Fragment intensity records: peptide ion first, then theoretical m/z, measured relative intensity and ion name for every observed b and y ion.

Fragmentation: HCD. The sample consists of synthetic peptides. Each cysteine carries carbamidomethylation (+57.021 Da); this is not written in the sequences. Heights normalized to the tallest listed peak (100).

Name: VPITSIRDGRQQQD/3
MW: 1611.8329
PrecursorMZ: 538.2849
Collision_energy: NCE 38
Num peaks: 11
134.04 4 y1
197.13 6 b2
262.10 1 y2
501.74 1 y8(2+)
558.28 2 y9(2+)
601.80 9 y10(2+)
652.32 100 y11(2+)
708.86 69 y12(2+)
731.34 14 y6
757.39 42 y13(2+)
846.37 4 y7

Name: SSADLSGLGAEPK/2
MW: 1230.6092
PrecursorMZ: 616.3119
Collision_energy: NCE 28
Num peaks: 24
147.11 6 y1
175.07 26 b2
244.17 39 y2
246.11 5 b3
361.14 42 b4
373.21 7 y3
436.25 3 y9(2+)
444.25 4 y4
474.22 17 b5
501.27 30 y5
529.28 6 y11(2+)
561.25 7 b6
572.80 2 y12(2+)
614.35 8 y6
618.27 4 b7
671.37 54 y7
731.36 4 b8
758.40 100 y8
788.38 5 b9
859.42 2 b10
871.49 28 y9
986.52 30 y10
988.46 4 b11
1057.55 18 y11

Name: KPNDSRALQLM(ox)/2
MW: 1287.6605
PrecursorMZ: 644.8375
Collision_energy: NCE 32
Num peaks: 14
166.05 77 y1
226.15 14 b2
279.14 33 y2
407.20 5 y3
455.22 19 b4
505.77 46 b9(2+)
562.31 37 b10(2+)
580.79 39 y10(2+)
834.45 27 y7
949.48 15 y8
1010.54 19 b9
1063.52 37 y9
1123.62 14 b10
1160.57 100 y10

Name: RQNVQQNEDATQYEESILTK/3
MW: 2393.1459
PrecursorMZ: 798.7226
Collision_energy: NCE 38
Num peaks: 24
147.11 34 y1
248.16 53 y2
249.64 7 b4(2+)
285.17 14 b2
313.67 7 b5(2+)
361.24 49 y3
399.21 42 b3
434.72 4 b7(2+)
474.33 13 y4
498.28 86 b4
561.36 24 y5
626.34 100 b5
690.40 19 y6
754.40 48 b6
819.45 26 y7
868.44 21 b7
982.51 36 y8
997.48 15 b8
998.48 11 y17(2+)
1110.57 9 y9
1112.51 55 b9
1183.55 12 b10
1211.62 6 y10
1284.59 8 b11

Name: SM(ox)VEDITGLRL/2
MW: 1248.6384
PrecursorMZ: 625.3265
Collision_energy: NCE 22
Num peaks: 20
132.10 1 y1
235.07 67 b2
288.20 20 y2
334.14 36 b3
401.29 4 y3
458.31 27 y4
463.19 19 b4
508.29 3 y9(2+)
559.36 48 y5
559.78 49 b10(2+)
578.21 15 b5
581.81 6 y10(2+)
672.44 16 y6
691.30 21 b6
787.47 38 y7
792.34 13 b7
849.37 3 b8
916.51 63 y8
962.45 13 b9
1015.58 100 y9

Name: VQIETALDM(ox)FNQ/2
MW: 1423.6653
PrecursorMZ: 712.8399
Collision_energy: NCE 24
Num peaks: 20
147.08 60 y1
228.13 100 b2
261.12 50 y2
341.22 37 b3
408.19 23 y3
470.26 31 b4
555.22 16 y4
571.31 16 b5
642.35 41 b6
670.25 49 y5
755.43 32 b7
783.33 30 y6
854.37 23 y7
870.46 17 b8
955.42 26 y8
1017.49 22 b9
1084.46 11 y9
1164.56 15 b10
1197.55 14 y10
1278.60 13 b11

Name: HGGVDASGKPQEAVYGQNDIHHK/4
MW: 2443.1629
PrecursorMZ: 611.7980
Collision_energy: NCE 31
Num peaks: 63
147.11 15 y1
195.09 24 b2
211.12 1 y3(2+)
233.61 1 b5(2+)
252.11 5 b3
267.66 10 y4(2+)
269.12 2 b6(2+)
284.17 35 y2
325.17 3 y5(2+)
351.18 16 b4
382.20 11 y6(2+)
388.52 8 b12(3+)
405.20 2 b9(2+)
412.20 9 b13(3+)
421.23 27 y3
445.22 4 b14(3+)
446.23 7 y7(2+)
453.73 5 b10(2+)
466.20 34 b5
474.74 25 y8(2+)
499.58 2 b15(3+)
517.75 8 b11(2+)
518.58 2 b16(3+)
534.31 19 y4
537.24 25 b6
545.93 36 y14(3+)
556.27 34 y9(2+)
582.28 46 b12(2+)
588.63 2 y15(3+)
599.28 3 b18(3+)
605.80 5 y10(2+)
617.79 94 b13(2+)
624.27 23 b7
636.65 2 y17(3+)
637.63 5 b19(3+)
641.32 6 y11(2+)
649.34 24 y5
660.33 14 y18(3+)
667.33 100 b14(2+)
681.30 30 b8
698.67 4 y19(3+)
705.84 8 y12(2+)
721.01 12 b21(3+)
748.86 16 b15(2+)
750.70 6 y21(3+)
763.38 44 y6
766.69 6 b22(3+)
769.71 8 y22(3+)
769.87 4 y13(2+)
777.37 12 b16(2+)
809.39 29 b9
818.40 44 y14(2+)
841.40 7 b17(2+)
891.44 6 y7
910.96 3 y16(2+)
948.46 38 y8
954.47 4 y17(2+)
955.93 11 b19(2+)
1012.48 5 b20(2+)
1081.01 2 b21(2+)
1111.53 24 y9
1210.60 5 y10
1410.68 2 y12

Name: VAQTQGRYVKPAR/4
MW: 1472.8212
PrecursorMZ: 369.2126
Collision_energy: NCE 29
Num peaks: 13
171.11 10 b2
172.11 10 y3(2+)
175.12 14 y1
246.16 2 y2
343.21 37 y3
392.56 11 y10(3+)
435.25 15 y11(3+)
458.92 30 y12(3+)
471.30 6 y4
473.78 19 y8(2+)
537.81 20 y9(2+)
588.34 100 y10(2+)
652.37 6 y11(2+)

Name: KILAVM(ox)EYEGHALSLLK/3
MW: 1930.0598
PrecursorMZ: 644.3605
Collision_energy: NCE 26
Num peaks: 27
147.11 22 y1
187.14 2 y3(2+)
242.19 11 b2
260.20 9 y2
355.27 4 b3
391.25 6 y7(2+)
419.76 8 y8(2+)
426.31 3 b4
460.31 4 y4
525.38 3 b5
565.81 6 y10(2+)
573.40 8 y5
630.34 10 y11(2+)
679.84 3 b12(2+)
703.85 16 y12(2+)
736.38 7 b13(2+)
753.39 30 y13(2+)
779.90 8 b14(2+)
788.91 29 y14(2+)
801.45 9 b7
836.44 15 b15(2+)
838.51 8 y8
845.45 100 y15(2+)
892.98 11 b16(2+)
901.99 42 y16(2+)
964.52 4 b8
967.56 9 y9